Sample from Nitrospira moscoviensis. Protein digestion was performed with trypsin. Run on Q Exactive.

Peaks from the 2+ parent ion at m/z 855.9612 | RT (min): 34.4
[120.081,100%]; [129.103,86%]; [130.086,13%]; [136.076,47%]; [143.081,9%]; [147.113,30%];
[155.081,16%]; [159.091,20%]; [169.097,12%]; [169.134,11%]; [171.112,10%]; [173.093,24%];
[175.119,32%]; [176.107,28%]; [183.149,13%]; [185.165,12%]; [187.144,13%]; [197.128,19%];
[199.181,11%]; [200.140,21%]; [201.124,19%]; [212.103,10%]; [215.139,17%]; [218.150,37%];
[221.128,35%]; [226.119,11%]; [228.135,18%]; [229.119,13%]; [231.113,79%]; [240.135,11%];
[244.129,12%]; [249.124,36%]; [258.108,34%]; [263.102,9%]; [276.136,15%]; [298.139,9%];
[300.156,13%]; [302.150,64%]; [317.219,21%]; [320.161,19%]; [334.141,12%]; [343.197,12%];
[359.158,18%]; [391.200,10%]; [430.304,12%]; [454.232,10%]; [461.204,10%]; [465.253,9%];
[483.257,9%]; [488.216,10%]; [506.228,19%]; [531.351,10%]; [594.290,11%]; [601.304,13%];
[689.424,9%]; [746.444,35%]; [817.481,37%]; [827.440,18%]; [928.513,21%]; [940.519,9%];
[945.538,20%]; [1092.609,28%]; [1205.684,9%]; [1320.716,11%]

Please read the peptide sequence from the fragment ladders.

For the precursor at m/z 855.9612 in charge state 2+, the neutral mass is 1709.908 Da.

y ladder as read from the C-terminus, with water plus a proton (19.018) as the base:
y1 147.113: +128.095 = K
y2 218.150: +71.037 = A
y3 317.219: +99.069 = V
y4 430.304: +113.085 = L/I
y5 531.351: +101.047 = T
y7 689.424: +158.073 = maybe A + S, or G + T; order not shown
y8 746.444: +57.020 = G
y9 817.481: +71.037 = A
y10 945.538: +128.057 = Q
y11 1092.609: +147.071 = F
y12 1205.684: +113.075 = L/I
y13 1320.716: +115.032 = D
What remains between the final y ion and the whole peptide (MH+)? 390.20 = an unassigned stretch

For the b series, read from the N-terminus and start from a proton (1.007):
b2 249.124: +248.117 = maybe F + T; order not shown
b3 320.161: +71.037 = A
b4 391.200: +71.039 = A
b5 506.228: +115.028 = D

What the steps support is (248.117 Da)AADLFQAG(158.073 Da)TLVAK; they leave the rest open. Any L could be I.

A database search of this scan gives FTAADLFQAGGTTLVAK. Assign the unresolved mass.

The gap of 248.117 is FT, calculated 248.116.
The gap of 158.073 is GT, calculated 158.069.
Calculated mass 1709.899 Da; observed 1709.908 Da.

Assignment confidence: 0.99
Peaks accounted for: {"120.081": "F immonium", "129.103": "y1-H2O", "130.086": "y1-NH3", "143.081": "int AA", "147.113": "y1", "155.081": "int TA-H2O", "171.112": "int VA", "173.093": "int TA", "187.144": "int TL-CO", "197.128": "int TL-H2O", "200.140": "y2-H2O", "201.124": "y2-NH3", "215.139": "int TL", "218.150": "y2", "221.128": "a2", "226.119": "int TAA-H2O", "229.119": "int DL", "231.113": "b2-H2O", "244.129": "int TAA", "249.124": "b2", "258.108": "int AAD", "276.136": "int FQ", "300.156": "int ADL", "302.150": "b3-H2O", "317.219": "y3", "320.161": "b3", "359.158": "int TAAD", "391.200": "b4", "430.304": "y4", "488.216": "b5-H2O", "506.228": "b5", "531.351": "y5", "601.304": "b6-H2O", "689.424": "y7", "746.444": "y8", "817.481": "y9", "928.513": "y10-NH3", "945.538": "y10", "1092.609": "y11", "1205.684": "y12", "1320.716": "y13"}